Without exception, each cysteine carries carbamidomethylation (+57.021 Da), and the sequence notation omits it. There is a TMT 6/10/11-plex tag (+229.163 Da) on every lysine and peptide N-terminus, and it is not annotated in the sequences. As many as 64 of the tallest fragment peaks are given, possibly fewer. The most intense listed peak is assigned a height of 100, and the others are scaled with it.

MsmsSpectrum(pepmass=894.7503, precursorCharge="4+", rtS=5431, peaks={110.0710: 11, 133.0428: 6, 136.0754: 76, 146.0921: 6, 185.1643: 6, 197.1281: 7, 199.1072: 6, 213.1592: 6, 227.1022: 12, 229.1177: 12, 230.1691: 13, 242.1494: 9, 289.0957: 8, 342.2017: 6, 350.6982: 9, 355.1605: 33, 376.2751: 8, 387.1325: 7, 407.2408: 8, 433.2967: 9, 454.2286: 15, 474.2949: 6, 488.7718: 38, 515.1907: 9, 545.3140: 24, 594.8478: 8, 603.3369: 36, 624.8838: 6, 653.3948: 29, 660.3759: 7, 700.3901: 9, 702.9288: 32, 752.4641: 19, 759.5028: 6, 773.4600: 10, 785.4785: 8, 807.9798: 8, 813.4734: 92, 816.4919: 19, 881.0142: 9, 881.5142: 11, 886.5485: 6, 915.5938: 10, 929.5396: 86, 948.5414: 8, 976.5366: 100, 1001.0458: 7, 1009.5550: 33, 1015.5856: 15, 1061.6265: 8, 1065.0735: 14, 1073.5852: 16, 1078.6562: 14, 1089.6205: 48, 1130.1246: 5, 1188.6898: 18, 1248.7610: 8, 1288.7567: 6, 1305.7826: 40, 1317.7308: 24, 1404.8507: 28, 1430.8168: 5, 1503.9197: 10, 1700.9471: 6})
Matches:
#1 LMEPIYLVEIQCPEQVVGGIYGVLNRK (99%)
Modifications: only the fixed ones; Elemental formula: C157[13C]8H269N37[15N]2O44S2; Error: +1.7 ppm; Explained intensity: 86%; Bonds covered: 21 of 26; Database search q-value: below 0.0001; Organism: Mus musculus; Measured neutral mass: 3574.972 Da; Stretches of unproven order: L1-M2, G19-I20, G22-V23, L24-R26
Fragment assignments:
  133.0428 C(cam) immonium
  136.0754 Y immonium
  185.1643 internal LV-CO
  199.1072 internal EP-CO
  213.1592 internal LV
  227.1022 internal EP
  229.1177 internal VE
  230.1691 cleaved tag
  242.1494 internal IQ
  289.0957 internal QC
  342.2017 internal LVE
  355.1605 internal PEQ
  376.2751 y1
  387.1325 internal CPE
  454.2286 internal PEQV
  474.2949 b2
  515.1907 internal QCPE
  603.3369 b3
  624.8838 y9++
  653.3948 y10++
  700.3901 b4
  702.9288 y11++
  752.4641 y12++
  759.5028 y4
  785.4785 a5
  807.9798 y13-NH3++
  813.4734 b5
  816.4919 y13++
  881.0142 y14++
  881.5142 y14++ M+1
  915.5938 y6
  929.5396 y15++
  948.5414 a6
  976.5366 b6
  1001.0458 y16-NH3++
  1009.5550 y16++
  1061.6265 y7-NH3
  1065.0735 y17-NH3++
  1073.5852 y17++
  1078.6562 y7
  1089.6205 b7
  1130.1246 y18++
  1188.6898 b8
  1248.7610 y9
  1288.7567 y10-NH3
  1305.7826 y10
  1317.7308 b9
  1404.8507 y11
  1430.8168 b10
  1503.9197 y12
Apparently also in the isolation window: TIESILEPVAQQISHLVIM(ox)HEEGEVDGK/4 at m/z 894.73, with y2 433.2967, b4 660.3759, b5 773.4600, b6 886.5485, b7 1015.5856

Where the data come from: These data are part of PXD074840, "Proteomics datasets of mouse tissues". Material from Mus musculus was analysed. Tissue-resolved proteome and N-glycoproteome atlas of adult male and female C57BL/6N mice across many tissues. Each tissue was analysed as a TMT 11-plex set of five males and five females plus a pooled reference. Peptides were generated by digestion with trypsin. Peptides were fragmented with HCD and the spectra were recorded on Orbitrap Exploris 240.